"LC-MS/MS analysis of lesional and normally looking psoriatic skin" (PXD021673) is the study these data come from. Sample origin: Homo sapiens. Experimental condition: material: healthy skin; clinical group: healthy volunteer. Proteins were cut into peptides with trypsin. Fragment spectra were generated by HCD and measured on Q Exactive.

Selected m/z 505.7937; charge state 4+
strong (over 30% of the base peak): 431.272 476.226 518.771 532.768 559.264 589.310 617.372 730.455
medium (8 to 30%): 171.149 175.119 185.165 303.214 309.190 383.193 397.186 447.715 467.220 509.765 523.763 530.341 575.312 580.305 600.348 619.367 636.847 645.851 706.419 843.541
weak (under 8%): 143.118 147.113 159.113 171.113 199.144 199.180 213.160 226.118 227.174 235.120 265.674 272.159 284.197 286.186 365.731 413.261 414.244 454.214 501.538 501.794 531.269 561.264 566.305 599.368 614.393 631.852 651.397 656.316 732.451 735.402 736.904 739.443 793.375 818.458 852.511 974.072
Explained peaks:
y1	175.119
y2	303.214
y3	431.272
y4	530.341
y4++	265.674
y5	617.372
y5++	309.190
y6	730.455
y6++	365.731
y7	843.541
y11++	614.393
y15++	852.511
b4	559.264
b5	656.316
b6	793.375
b7++	447.715
b8++	476.226
b9++	532.768
b10++	589.310
b11++	645.851
y2-NH3	286.186
y3-H2O	413.261
y3-NH3	414.244
y5-NH3	600.348
b8-H2O++	467.220
b9-H2O++	523.763
b10-H2O++	580.305
b11-H2O++	636.847
b13-H2O++	736.904
a4	531.269
p-NH3++++	501.538
internal-GL-CO	143.118
internal-GL	171.113
internal-LL-CO	199.180
internal-LL	227.174
internal-PH	235.120
internal-TGL	272.159
internal-GLL	284.197
p-NH3++++ M+1	501.794
Possible sequences:
  C[Carbamidomethyl]RIEPHTGLLLLSVQKR (confidence 99%)
Calculated mass: 2019.1411 Da
Error: +2.2 ppm
Bond coverage: 14 of 16
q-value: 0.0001
Measured neutral mass: 2019.146 Da
Order taken from the database: C1-R2, I3-E4